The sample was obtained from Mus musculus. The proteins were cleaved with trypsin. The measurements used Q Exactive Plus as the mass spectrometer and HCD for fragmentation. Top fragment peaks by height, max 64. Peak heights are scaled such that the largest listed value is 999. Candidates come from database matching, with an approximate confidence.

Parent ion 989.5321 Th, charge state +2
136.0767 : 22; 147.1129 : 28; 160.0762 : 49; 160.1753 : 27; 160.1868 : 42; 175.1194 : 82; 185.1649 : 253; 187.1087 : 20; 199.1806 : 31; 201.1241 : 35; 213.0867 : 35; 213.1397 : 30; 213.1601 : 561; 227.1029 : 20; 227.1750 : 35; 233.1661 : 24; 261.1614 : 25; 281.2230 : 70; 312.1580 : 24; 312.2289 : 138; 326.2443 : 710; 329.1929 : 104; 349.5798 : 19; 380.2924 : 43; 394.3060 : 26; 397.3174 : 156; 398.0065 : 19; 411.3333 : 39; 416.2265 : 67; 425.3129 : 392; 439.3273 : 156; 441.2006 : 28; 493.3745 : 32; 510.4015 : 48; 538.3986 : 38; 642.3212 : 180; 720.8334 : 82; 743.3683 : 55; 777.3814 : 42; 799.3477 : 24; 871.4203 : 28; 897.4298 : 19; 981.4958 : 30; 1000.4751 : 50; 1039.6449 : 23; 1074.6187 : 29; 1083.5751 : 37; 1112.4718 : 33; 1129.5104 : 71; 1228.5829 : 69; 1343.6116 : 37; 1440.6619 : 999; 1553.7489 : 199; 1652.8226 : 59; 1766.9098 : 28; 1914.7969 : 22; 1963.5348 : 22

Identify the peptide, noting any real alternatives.
LVLVLPDVEEQTPESPGR (99%)

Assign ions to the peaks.
175.1194: y1
329.1929: y3
416.2265: y4
642.3212: y6
743.3683: y7
871.4203: y8
1000.4751: y9
1129.5104: y10
1228.5829: y11
1343.6116: y12
1440.6619: y13
720.8334: y13++
1553.7489: y14
777.3814: y14++
1652.8226: y15
213.1601: b2
326.2443: b3
425.3129: b4
538.3986: b5
185.1649: a2
397.3174: a4
510.4015: a5
213.0867: int. PD
227.1029: int. PE
312.1580: int. PDV
312.2289: int. VLV
441.2006: int. PDVE